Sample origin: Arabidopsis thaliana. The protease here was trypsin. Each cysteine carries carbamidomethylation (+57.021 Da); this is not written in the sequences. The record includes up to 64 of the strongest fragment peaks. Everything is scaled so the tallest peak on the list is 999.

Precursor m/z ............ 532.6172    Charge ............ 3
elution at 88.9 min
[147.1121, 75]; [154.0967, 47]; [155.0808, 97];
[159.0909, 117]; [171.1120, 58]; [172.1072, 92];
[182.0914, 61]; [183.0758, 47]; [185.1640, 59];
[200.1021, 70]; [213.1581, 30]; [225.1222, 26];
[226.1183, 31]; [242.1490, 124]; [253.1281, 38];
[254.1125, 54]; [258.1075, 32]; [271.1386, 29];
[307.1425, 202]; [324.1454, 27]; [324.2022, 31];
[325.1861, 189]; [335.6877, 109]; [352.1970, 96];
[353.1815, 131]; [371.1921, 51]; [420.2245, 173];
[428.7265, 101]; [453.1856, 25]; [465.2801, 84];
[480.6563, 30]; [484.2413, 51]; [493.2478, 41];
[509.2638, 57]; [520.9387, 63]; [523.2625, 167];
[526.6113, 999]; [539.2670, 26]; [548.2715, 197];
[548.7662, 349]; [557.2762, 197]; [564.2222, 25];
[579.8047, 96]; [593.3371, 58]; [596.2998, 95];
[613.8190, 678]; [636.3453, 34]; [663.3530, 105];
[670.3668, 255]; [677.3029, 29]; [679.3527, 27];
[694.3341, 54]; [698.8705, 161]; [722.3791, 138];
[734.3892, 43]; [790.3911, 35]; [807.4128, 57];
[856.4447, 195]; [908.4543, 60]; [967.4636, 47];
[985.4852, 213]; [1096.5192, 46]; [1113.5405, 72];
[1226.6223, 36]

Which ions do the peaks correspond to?
147.1121,y1
159.0909,immonium W
171.1120,internal AV
172.1072,a2
182.0914,b2-H2O
183.0758,b2-NH3
185.1640,internal VL-CO
200.1021,b2
213.1581,internal VL
242.1490,internal LQ
253.1281,b3-H2O
254.1125,b3-NH3
258.1075,internal QE
271.1386,b3
307.1425,y2
324.1454,internal WH
335.6877,y5 2+
352.1970,b4-H2O
353.1815,b4-NH3
371.1921,internal LQE
420.2245,y3
428.7265,y6 2+
453.1856,internal EWH
465.2801,b5-H2O
484.2413,y7-H2O 2+
493.2478,y7 2+
523.2625,b9-H2O 2+
526.6113,precursor-H2O 3+
548.2715,y8-H2O 2+
548.7662,y8-NH3 2+
557.2762,y8 2+
579.8047,b10-H2O 2+
593.3371,b6-H2O
613.8190,y9 2+
636.3453,b11-H2O 2+
663.3530,y10 2+
670.3668,y5
698.8705,y11 2+
722.3791,b7-H2O
734.3892,y12 2+
856.4447,y6
908.4543,b8-H2O
985.4852,y7
1096.5192,y8-NH3
1113.5405,y8
1226.6223,y9

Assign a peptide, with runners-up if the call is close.
QAAVLQEWHILCK (confident, 99%)